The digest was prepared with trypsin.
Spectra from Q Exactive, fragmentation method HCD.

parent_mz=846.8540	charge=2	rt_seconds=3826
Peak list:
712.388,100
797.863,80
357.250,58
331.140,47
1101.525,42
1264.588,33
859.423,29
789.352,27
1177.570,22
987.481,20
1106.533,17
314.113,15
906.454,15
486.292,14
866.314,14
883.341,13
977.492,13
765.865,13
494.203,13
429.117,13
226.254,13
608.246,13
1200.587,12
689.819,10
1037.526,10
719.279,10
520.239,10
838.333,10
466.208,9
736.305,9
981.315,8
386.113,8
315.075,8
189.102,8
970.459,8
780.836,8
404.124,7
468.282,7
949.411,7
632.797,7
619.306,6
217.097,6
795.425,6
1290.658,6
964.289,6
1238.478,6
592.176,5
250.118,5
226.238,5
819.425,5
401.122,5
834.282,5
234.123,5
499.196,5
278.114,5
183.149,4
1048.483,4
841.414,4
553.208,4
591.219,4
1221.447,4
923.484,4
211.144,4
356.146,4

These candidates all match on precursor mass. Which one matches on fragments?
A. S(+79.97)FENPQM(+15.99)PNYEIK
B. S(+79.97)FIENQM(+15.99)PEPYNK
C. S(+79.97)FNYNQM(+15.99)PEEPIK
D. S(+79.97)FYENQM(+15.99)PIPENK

Choice C (S(+79.97)FNYNQM(+15.99)PEEPIK).

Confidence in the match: 99%
Peak annotations:
- 183.149: int. PI-CO
- 211.144: int. PI
- 217.097: b2-H3PO4
- 250.118: int. NY-CO
- 278.114: int. NY
- 315.075: b2
- 331.140: b3-H3PO4
- 356.146: int. PEE
- 357.250: y3
- 401.122: a3
- 429.117: b3
- 468.282: y4-H2O
- 486.292: y4
- 494.203: b4-H3PO4
- 553.208: int. YNQM(+15.99)
- 592.176: b4
- 608.246: b5-H3PO4
- 632.797: y10²⁺
- 689.819: y11²⁺
- 712.388: y6
- 736.305: b6-H3PO4
- 795.425: y7-CH4SO
- 797.863: precursor-H3PO4²⁺
- 834.282: b6
- 838.333: precursor-NH3²⁺
- 841.414: y7-H2O
- 859.423: y7
- 883.341: b7-H3PO4
- 923.484: y8-CH4SO
- 964.289: b7-NH3
- 970.459: y8-NH3
- 981.315: b7
- 987.481: y8
- 1037.526: y9-CH4SO
- 1101.525: y9
- 1200.587: y10-CH4SO
- 1238.478: b10-H3PO4
- 1264.588: y10